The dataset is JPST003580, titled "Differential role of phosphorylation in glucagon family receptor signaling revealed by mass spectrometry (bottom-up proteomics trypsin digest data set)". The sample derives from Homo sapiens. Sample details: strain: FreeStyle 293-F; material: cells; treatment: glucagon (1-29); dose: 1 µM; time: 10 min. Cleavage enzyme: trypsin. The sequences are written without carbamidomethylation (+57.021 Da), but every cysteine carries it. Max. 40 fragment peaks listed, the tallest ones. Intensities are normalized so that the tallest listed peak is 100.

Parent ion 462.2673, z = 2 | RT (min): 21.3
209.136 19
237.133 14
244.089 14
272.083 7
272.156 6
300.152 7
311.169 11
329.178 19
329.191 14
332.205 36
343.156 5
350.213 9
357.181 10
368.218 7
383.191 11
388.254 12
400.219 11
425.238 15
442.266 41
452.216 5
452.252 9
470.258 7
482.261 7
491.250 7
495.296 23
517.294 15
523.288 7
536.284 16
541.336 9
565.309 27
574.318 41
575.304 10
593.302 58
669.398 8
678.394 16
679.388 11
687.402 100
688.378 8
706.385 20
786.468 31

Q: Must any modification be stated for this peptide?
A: No modifications to list.

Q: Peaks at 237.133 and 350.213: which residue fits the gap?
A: The residue matching the gap of 113.080 is leucine or isoleucine (L/I), residue mass 113.084.

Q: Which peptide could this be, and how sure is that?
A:
1. HVLGEGLAK 0.99

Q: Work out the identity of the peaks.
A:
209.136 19 a2
237.133 14 b2
244.089 14 unassigned
272.083 7 unassigned
272.156 6 unassigned
300.152 7 int(LGE)
311.169 11 unassigned
329.178 19 unassigned
329.191 14 unassigned
332.205 36 b3-H2O
343.156 5 unassigned
350.213 9 b3
357.181 10 unassigned
368.218 7 unassigned
383.191 11 unassigned
388.254 12 y4
400.219 11 unassigned
425.238 15 unassigned
442.266 41 unassigned
452.216 5 unassigned
452.252 9 unassigned
470.258 7 unassigned
482.261 7 unassigned
491.250 7 unassigned
495.296 23 unassigned
517.294 15 y5
523.288 7 unassigned
536.284 16 b5
541.336 9 unassigned
565.309 27 a6
574.318 41 y6
575.304 10 unassigned
593.302 58 b6
669.398 8 y7-H2O
678.394 16 a7
679.388 11 unassigned
687.402 100 y7
688.378 8 b7-H2O
706.385 20 b7
786.468 31 y8